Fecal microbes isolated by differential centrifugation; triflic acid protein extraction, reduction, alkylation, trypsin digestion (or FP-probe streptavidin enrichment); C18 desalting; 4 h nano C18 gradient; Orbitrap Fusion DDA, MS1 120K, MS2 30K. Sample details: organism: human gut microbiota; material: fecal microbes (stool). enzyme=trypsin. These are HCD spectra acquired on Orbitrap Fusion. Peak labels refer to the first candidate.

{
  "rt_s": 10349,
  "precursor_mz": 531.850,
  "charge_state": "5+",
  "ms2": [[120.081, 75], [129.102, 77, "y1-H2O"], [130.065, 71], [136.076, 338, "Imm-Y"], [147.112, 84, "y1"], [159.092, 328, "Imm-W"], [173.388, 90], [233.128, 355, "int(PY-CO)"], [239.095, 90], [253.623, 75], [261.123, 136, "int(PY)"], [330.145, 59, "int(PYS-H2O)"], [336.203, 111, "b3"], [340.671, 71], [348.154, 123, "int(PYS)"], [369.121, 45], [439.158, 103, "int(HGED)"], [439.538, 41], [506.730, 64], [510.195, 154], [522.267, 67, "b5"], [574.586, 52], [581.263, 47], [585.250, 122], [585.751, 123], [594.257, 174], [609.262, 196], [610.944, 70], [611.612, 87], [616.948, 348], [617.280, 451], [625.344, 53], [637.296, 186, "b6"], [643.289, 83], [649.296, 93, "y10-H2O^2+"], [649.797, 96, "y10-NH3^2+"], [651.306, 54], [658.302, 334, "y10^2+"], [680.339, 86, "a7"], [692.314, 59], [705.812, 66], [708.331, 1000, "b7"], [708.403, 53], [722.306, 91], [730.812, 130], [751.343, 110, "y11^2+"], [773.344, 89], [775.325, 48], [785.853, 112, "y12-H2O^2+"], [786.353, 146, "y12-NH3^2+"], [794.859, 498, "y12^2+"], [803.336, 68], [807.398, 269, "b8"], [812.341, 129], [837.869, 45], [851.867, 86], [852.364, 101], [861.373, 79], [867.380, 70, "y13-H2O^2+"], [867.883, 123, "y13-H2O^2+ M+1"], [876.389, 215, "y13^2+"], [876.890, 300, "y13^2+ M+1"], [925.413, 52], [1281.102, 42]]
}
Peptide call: VVHGEDAVPYSWPWQVSLQYEK, carrying a calcium ion in place of two protons (+37.947 Da) at an undetermined site, probability 0.40; or other, probability 0.60